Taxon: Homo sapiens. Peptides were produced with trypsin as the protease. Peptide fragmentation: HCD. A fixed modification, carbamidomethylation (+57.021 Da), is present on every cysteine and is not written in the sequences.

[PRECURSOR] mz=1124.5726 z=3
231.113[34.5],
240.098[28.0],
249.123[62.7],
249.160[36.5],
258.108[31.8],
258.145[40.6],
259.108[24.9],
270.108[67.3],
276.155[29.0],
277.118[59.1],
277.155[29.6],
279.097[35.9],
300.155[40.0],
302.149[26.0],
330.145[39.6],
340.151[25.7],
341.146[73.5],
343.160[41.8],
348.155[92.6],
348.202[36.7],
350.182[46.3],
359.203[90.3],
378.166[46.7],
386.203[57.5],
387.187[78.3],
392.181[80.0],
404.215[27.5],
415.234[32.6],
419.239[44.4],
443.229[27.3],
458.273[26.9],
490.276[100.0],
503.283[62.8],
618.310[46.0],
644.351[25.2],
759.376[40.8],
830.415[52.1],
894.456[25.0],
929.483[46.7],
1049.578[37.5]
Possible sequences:
  EFAIVPLHAAPGDAVAEIDALYDVYLDVQEK, probability 90%
Modified residues: none; Elemental formula: C155H235N35O49; Theoretical neutral mass: 3370.6973 Da; Share of listed intensity explained: 67%; Bond coverage: 8 of 30; Taxon: Homo sapiens; Stretches of unproven order: E1-F2, I4-A10, P11-V24, Y25-L26, E30-K31
Fragment annotation: y2+ = 276.155, y3+ = 404.215, y4+ = 503.283, y5+ = 618.310, y7+ = 894.456, b2+ = 277.118, b3+ = 348.155, b10+ = 1049.578, y2-H2O+ = 258.145, y3-H2O+ = 386.203, y3-NH3+ = 387.187, b2-H2O+ = 259.108, b3-H2O+ = 330.145, b4-H2O+ = 443.229, a2+ = 249.123, internal-PGD = 270.108, internal-VAE = 300.155, internal-APGD = 341.146, internal-DVQ = 343.160, internal-PLH = 348.202, internal-YDV = 378.166, internal-LYD = 392.181, internal-PLHA = 419.239, internal-PLHAA = 490.276